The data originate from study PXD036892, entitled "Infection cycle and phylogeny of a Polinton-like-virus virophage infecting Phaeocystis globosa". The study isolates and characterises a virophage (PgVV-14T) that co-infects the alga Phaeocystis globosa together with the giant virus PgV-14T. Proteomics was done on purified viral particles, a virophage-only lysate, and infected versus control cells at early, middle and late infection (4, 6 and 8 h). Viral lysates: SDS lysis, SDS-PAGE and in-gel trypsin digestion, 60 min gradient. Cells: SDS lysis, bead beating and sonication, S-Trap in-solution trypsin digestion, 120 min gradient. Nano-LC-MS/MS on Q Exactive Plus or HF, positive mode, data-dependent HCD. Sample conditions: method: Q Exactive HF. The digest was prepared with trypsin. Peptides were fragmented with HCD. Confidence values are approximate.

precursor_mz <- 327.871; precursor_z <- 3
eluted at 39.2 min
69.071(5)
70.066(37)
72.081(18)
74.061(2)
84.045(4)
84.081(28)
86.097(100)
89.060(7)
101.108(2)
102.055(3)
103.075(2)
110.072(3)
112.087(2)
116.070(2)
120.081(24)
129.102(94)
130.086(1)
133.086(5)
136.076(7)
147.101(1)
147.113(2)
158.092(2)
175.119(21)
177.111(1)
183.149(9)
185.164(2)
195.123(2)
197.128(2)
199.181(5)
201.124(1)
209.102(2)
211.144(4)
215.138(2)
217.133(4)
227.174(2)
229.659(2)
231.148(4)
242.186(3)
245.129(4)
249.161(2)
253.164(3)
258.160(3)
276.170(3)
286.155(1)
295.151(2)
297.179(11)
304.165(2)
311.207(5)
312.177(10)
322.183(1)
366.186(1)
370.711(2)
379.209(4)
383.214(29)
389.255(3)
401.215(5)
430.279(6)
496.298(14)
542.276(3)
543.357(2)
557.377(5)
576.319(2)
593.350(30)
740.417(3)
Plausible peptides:
* IKFPLAHR | near certain, 98%
Modifications: none
Chemical formula: C47H76N14O9
Theoretical neutral mass: 980.5920 Da
Cleavages seen: 6 of 7
Protein: Large ribosomal subunit protein eL20 domain-containing protein (PANT1444_LOCUS13721, A0A7S0HMV8)
Peak labels:
175.119: y1
312.177: y2
383.214: y3
496.298: y4
593.350: y5
297.179: y5 2+
740.417: y6
370.711: y6 2+
242.186: b2
389.255: b3
158.092: y1-NH3
295.151: y2-NH3
366.186: y3-NH3
576.319: y5-NH3
183.149: int. PL-CO
209.102: int. AH
211.144: int. PL
217.133: int. FP-CO
245.129: int. FP
276.170: int. KF
70.066: P immonium
84.081: K-NH3 immonium
86.097: L/I immonium
101.108: K immonium
110.072: H immonium
112.087: R-NH3 immonium
120.081: F immonium